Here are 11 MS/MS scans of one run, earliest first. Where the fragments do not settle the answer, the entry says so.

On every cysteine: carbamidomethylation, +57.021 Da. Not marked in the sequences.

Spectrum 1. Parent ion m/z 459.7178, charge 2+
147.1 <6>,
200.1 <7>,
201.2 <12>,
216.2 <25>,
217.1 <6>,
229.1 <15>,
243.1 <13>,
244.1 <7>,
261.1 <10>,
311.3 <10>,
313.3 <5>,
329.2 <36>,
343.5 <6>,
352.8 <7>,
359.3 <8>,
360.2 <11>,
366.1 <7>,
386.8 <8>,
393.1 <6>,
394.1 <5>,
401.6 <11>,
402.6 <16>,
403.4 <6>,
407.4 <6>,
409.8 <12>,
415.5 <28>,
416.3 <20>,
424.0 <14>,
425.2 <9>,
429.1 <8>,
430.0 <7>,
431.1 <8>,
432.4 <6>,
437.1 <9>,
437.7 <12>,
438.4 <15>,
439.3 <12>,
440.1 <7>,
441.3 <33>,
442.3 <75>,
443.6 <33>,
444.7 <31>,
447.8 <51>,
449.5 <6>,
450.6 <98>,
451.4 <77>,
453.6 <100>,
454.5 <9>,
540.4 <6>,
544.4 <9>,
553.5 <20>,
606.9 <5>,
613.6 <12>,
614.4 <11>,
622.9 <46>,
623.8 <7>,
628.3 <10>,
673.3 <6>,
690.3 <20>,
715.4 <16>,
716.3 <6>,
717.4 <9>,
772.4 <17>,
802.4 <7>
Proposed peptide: DLDRQSGQ (prob. 70%)
Peak assignments:
147.1: y1
201.2: a2
229.1: b2
402.6: y7^2+
450.6: prec-H2O^2+
628.3: b5
673.3: y6-NH3
690.3: y6
715.4: b6
716.3: b6 13C
772.4: b7

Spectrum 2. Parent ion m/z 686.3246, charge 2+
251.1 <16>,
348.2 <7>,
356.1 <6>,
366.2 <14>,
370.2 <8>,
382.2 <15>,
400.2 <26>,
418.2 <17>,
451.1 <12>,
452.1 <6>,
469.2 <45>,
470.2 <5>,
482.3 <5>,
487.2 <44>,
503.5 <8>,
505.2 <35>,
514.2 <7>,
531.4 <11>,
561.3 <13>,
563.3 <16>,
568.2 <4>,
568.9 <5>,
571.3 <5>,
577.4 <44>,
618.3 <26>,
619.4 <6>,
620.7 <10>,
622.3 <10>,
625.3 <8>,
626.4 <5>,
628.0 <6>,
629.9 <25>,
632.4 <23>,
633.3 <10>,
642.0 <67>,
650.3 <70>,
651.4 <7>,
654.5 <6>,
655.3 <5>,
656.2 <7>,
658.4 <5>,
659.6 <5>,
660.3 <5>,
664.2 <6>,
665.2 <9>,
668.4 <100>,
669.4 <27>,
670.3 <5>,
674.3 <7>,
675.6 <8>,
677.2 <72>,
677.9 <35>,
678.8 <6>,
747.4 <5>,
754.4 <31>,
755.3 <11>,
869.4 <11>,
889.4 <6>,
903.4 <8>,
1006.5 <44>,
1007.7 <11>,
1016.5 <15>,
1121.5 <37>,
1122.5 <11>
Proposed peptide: LHDHDERLHEA (prob. 99%)
Modifications: none; Error: +1.4 ppm; Source protein: Aminoacylase-1 (ACY1, Q03154); Protein positions: 372-382
Peak assignments:
251.1: b2
348.2: b3-H2O
356.1: y3
366.2: b3
469.2: y4
470.2: y4 13C
561.3: y9^2+
577.4: b9^2+
618.3: b5
619.4: b5 13C
625.3: y5
629.9: y10^2+
642.0: b10^2+
677.2: prec-H2O^2+
747.4: b6
754.4: y6
755.3: y6 13C
869.4: y7
903.4: b7
1006.5: y8
1007.7: y8 13C
1016.5: b8
1121.5: y9
1122.5: y9 13C

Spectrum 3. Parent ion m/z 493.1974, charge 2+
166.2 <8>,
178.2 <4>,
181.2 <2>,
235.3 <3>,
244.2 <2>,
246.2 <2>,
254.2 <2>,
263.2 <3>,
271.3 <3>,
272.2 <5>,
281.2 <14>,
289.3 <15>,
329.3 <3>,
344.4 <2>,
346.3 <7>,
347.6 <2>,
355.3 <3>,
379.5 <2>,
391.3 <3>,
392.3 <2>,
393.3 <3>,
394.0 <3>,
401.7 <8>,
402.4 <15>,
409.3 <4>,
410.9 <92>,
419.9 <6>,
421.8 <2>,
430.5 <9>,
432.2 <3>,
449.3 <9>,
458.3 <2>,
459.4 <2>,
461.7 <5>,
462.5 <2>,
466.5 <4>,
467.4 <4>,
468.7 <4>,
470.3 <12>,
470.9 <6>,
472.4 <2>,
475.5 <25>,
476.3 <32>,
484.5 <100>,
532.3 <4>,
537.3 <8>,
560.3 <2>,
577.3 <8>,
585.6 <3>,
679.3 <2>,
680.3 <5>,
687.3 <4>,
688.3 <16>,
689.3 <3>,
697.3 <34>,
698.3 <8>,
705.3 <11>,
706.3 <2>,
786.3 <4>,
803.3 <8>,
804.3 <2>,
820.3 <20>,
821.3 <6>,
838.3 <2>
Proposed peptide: CQCKQDF (prob. 99%)
Modifications: only the fixed ones; Error: +0.9 ppm; Source protein: Uromodulin (UMOD, P07911); Protein positions: 315-321
Peak assignments:
166.2: y1
263.2: y2-H2O
272.2: b2-NH3
281.2: y2
289.3: b2 or b4^2+
391.3: y3-H2O
409.3: y3
410.9: b6^2+
432.2: b3-NH3
449.3: b3
484.5: prec-H2O^2+
537.3: y4
560.3: b4-NH3
577.3: b4
679.3: y5-H2O
680.3: y5-NH3
687.3: b5-H2O
688.3: b5-NH3
689.3: b5-NH3 13C
697.3: y5
698.3: y5 13C
705.3: b5
706.3: b5 13C
803.3: b6-NH3
804.3: b6-NH3 13C
820.3: b6
821.3: b6 13C

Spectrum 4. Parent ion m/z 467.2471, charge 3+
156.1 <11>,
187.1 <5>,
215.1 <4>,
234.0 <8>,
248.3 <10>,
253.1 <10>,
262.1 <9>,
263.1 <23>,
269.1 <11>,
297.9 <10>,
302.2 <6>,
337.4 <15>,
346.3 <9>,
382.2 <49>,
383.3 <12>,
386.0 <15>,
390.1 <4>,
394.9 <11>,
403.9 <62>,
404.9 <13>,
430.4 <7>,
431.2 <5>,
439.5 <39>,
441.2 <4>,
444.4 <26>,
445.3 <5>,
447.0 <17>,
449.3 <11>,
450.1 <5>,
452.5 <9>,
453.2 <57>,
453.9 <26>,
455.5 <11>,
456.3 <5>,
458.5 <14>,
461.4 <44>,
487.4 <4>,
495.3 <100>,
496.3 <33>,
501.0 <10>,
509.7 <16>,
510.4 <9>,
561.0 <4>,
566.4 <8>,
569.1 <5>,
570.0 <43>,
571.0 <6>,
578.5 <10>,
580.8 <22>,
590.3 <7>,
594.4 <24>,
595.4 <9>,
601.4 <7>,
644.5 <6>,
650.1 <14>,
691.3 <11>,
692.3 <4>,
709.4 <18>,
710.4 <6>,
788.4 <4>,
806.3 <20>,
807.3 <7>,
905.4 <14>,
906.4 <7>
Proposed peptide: TCKEATDVIIIH (prob. 99%)
Modifications: only the fixed ones; Error: +1.3 ppm; Source protein: Aminopeptidase N (ANPEP, P15144); Protein positions: 112-123
Peak assignments:
156.1: y1
248.3: y4^2+
262.1: b2
269.1: y2
297.9: y5^2+
337.4: b6-H2O^2+
346.3: b6^2+ or y6-H2O^2+
382.2: y3
383.3: y3 13C
390.1: b3
394.9: b7-H2O^2+
403.9: b7^2+
441.2: y8^2+
444.4: b8-H2O^2+
453.2: b8^2+
461.4: prec-H2O^3+
495.3: y4
496.3: y4 13C
501.0: b9-H2O^2+
509.7: b9^2+
561.0: y10-H2O^2+
566.4: b10^2+
570.0: y10^2+
590.3: b5
594.4: y5
595.4: y5 13C
650.1: y11^2+
691.3: b6
692.3: b6 13C
709.4: y6
710.4: y6 13C
788.4: b7-H2O
806.3: b7
807.3: b7 13C
905.4: b8
906.4: b8 13C

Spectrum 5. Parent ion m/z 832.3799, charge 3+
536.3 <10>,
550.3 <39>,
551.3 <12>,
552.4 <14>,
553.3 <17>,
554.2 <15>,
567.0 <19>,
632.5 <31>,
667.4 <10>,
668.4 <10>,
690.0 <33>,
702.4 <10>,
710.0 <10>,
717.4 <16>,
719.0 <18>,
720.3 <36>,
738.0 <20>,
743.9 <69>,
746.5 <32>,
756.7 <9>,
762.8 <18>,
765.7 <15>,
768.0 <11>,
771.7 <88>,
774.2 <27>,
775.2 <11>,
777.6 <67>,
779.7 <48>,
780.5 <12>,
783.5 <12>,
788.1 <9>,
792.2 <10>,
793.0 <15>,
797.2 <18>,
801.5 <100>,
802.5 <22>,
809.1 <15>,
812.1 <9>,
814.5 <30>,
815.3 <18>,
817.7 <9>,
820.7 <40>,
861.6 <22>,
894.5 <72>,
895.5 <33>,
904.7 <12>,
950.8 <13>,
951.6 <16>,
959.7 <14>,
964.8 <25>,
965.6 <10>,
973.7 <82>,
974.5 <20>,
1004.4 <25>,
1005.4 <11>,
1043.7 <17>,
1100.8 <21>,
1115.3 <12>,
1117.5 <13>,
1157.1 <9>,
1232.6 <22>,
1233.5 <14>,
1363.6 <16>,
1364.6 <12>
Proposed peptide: ASHNGKALDTHMN(deam)ITESHPN(deam)ATF (prob. 90%); ASHN(deam)GKALDTHMNITESHPN(deam)ATF (prob. 5%)
Modifications: deamidation on N13 and deamidation on N20; Error: -0.2 ppm
Peak assignments (first sequence):
550.3: y5
551.3: y5 13C
567.0: b11^2+
632.5: b12^2+
690.0: b13^2+
720.3: b20^3+
743.9: b21^3+
746.5: b14^2+
777.6: b22^3+
779.7: y21^3+
797.2: b15^2+
801.5: y14^2+
861.6: b16^2+
894.5: b9
895.5: b9 13C
973.7: b18^2+
1004.4: y9
1005.4: y9 13C
1043.7: y19^2+
1100.8: y20^2+
1115.3: b21^2+
1117.5: y10
1232.6: y11
1233.5: y11 13C
1363.6: y12
1364.6: y12 13C

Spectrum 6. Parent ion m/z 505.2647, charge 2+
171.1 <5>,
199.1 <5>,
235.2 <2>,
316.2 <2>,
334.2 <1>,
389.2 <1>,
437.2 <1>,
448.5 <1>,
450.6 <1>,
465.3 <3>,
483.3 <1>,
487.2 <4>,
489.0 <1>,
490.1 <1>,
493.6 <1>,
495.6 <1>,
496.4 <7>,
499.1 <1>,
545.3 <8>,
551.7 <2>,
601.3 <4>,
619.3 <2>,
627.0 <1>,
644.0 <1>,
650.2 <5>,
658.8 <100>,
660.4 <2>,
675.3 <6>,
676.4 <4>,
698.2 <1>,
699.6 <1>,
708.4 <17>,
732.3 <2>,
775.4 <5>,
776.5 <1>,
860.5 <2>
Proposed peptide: FSVMPGLKM (prob. 99%)
Modifications: none; Error: +1.2 ppm; Source protein: Inter-alpha-trypsin inhibitor heavy chain H4 (ITIH4, Q14624); Protein positions: 819-827
Peak assignments:
316.2: b3-H2O
465.3: b4
496.4: prec-H2O^2+
545.3: y5
601.3: b6-H2O
619.3: b6
732.3: b7
775.4: y7
776.5: y7 13C
860.5: b8

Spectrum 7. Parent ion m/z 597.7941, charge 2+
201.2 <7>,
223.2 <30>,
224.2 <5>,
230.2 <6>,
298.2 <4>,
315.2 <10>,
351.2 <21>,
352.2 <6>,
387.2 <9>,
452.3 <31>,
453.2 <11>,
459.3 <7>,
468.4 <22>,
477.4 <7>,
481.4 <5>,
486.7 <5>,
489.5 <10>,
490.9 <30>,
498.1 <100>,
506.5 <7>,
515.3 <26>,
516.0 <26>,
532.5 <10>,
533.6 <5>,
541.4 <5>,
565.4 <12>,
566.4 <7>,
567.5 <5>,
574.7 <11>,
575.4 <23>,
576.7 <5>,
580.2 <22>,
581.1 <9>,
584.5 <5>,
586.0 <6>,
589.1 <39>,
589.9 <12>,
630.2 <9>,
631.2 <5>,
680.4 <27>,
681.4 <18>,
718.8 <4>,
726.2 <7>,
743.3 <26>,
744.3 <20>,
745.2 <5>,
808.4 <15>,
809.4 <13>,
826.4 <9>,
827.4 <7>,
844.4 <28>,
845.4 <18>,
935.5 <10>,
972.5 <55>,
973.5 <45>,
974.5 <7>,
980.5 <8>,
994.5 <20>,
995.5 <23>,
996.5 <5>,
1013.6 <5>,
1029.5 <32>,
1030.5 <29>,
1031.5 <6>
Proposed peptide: AEWQN(deam)ITKGF (prob. 95%)
Modifications: deamidation on N5; Error: +1.6 ppm; Source protein: Amino acid transporter heavy chain SLC3A2 (SLC3A2, P08195); Protein positions: 361-370
Peak assignments:
201.2: b2
223.2: y2
351.2: y3
352.2: y3 13C
387.2: b3
452.3: y4
453.2: y4 13C
498.1: b4-NH3 or y8^2+
515.3: b4
565.4: y5
589.1: prec-H2O^2+
630.2: b5
680.4: y6
726.2: b6-NH3
743.3: b6
808.4: y7
826.4: b7-H2O
844.4: b7
845.4: b7 13C
972.5: b8
994.5: y8
1029.5: b9

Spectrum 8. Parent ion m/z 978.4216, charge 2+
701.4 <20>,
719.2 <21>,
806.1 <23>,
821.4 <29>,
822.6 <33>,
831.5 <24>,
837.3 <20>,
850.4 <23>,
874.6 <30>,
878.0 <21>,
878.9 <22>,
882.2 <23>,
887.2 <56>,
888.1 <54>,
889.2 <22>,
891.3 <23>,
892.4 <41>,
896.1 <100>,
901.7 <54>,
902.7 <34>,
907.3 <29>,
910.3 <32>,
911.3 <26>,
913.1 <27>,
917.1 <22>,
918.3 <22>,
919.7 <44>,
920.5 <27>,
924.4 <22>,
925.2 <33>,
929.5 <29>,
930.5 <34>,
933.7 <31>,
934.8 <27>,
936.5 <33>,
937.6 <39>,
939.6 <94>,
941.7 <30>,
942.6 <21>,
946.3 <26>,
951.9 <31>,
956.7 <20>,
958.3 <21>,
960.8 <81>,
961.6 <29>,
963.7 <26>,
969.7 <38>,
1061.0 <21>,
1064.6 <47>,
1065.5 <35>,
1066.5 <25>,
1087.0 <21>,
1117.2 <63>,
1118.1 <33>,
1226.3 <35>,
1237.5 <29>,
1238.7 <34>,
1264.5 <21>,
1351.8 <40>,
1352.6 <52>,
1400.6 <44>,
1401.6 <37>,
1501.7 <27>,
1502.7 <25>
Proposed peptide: ALHGLTVEDEGN(deam)YTCEF (prob. 95%)
Modifications: deamidation on N12; Error: +1.6 ppm; Source protein: Nectin-2 (NECTIN2, Q92692); Protein positions: 126-142
Peak assignments:
719.2: y5
821.4: b8
891.3: y7
936.5: b9
969.7: prec-H2O^2+
1237.5: b12
1264.5: y10
1400.6: b13
1401.6: b13 13C
1501.7: b14
1502.7: b14 13C

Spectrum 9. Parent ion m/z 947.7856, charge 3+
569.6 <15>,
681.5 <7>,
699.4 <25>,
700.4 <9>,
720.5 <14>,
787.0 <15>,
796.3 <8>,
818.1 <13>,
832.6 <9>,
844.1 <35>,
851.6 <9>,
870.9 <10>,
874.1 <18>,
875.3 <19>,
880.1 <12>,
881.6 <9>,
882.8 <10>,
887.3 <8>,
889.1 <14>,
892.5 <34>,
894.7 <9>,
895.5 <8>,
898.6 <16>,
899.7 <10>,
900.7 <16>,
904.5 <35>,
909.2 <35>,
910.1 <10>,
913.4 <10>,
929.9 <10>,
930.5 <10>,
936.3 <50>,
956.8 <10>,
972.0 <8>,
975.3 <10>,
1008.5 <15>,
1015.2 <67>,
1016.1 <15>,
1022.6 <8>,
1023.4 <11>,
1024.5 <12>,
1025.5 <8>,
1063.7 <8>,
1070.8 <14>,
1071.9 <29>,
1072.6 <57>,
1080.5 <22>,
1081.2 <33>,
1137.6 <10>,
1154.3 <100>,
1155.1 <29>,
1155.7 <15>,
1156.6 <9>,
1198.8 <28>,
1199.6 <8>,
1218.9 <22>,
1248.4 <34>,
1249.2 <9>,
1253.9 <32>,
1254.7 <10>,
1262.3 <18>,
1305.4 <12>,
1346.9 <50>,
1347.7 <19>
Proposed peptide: IRGSEDGCPNN(deam)ELENPPYVPGVVGGTL (prob. 40%); IRGSEDGCPN(deam)NELENPPYVPGVVGGTL (prob. 35%); IRGSEDGCPNNELEN(deam)PPYVPGVVGGTL (prob. 15%)
Source protein: Lysosomal alpha-glucosidase (GAA, P10253); Protein positions: 526-552
Peak assignments (first sequence):
681.5: y8-H2O
699.4: y8
700.4: y8 13C
787.0: b14^2+
844.1: b15^2+
875.3: b8
892.5: b16^2+
1022.6: b18^2+
1071.9: b19^2+
1137.6: y12-H2O
1155.7: y12
1156.6: y12 13C
1198.8: b22^2+
1248.4: b23^2+
1305.4: b25^2+

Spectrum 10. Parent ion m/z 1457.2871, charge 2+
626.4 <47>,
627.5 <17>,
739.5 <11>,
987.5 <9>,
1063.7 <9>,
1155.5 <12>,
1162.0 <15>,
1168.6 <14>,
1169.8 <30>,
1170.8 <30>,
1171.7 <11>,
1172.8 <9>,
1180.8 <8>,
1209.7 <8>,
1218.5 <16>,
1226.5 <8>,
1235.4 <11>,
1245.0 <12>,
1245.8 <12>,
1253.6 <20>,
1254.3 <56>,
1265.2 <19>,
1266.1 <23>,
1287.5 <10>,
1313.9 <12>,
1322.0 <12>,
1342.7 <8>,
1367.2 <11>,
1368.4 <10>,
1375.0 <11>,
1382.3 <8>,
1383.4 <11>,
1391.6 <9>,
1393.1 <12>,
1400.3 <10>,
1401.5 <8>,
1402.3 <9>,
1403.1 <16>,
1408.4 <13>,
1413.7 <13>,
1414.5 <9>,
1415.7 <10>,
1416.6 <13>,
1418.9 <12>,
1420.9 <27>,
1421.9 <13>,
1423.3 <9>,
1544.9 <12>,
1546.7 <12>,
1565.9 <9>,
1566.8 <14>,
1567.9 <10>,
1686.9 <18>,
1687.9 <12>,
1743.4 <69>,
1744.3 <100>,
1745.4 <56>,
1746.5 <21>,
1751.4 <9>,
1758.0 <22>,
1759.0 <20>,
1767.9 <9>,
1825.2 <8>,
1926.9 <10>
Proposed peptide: RAVAIDLPGLGHSKEAAAPAPIGELAPGSF with an M+1 precursor (prob. 90%)
Modifications: none; Source protein: Putative protein-lysine deacylase ABHD14B (ABHD14B, Q96IU4); Protein positions: 63-92
Peak assignments:
626.4: b6
627.5: b6 13C
739.5: b7
987.5: y10
1063.7: b11
1155.5: y12
1226.5: y13
1287.5: b13
1415.7: b14
1544.9: b15
1686.9: b17
1687.9: b17 13C
1758.0: b18
1759.0: b18 13C

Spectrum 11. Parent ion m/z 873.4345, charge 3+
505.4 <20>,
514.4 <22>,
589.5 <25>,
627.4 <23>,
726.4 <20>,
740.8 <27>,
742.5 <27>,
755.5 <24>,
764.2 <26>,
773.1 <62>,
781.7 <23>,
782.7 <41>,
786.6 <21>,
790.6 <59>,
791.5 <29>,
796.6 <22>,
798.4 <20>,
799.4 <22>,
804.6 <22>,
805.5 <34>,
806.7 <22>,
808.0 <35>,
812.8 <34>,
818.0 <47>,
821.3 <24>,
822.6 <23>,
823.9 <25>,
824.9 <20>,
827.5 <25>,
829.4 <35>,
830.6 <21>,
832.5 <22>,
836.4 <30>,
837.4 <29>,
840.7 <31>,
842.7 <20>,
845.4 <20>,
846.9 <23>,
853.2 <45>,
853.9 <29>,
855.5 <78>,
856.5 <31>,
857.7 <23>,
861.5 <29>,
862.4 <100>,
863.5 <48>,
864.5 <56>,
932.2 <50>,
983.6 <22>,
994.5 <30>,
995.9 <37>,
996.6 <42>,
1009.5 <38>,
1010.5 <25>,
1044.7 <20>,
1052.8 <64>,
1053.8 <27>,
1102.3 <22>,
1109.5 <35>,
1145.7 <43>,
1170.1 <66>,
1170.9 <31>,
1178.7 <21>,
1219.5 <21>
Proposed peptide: SVEVVIQDINDNNPAFPTQEM(ox)KL with an M+1 precursor (prob. 85%)
Modifications: oxidation on M21; Source protein: Protocadherin gamma-C3 (PCDHGC3, Q9UN70); Protein positions: 120-142
Peak assignments:
505.4: y8^2+
514.4: b5
589.5: y10^2+
627.4: b6
755.5: b7
818.0: y14^2+
845.4: y7-NH3
862.4: y7
863.5: y7 13C
932.2: y16^2+
983.6: b9
995.9: y17^2+
1009.5: y8
1010.5: y8 13C
1052.8: y18^2+
1102.3: y19^2+

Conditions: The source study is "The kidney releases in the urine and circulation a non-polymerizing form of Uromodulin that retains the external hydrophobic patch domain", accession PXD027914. The sample was obtained from Homo sapiens. Experimental condition: method: Orbitrap Fusion Lumos, chymotrypsin digest, CID. Proteins were digested with chymotrypsin. Fragmentation type: CID. Fragments were measured at unit resolution, so match them within 0.5 m/z.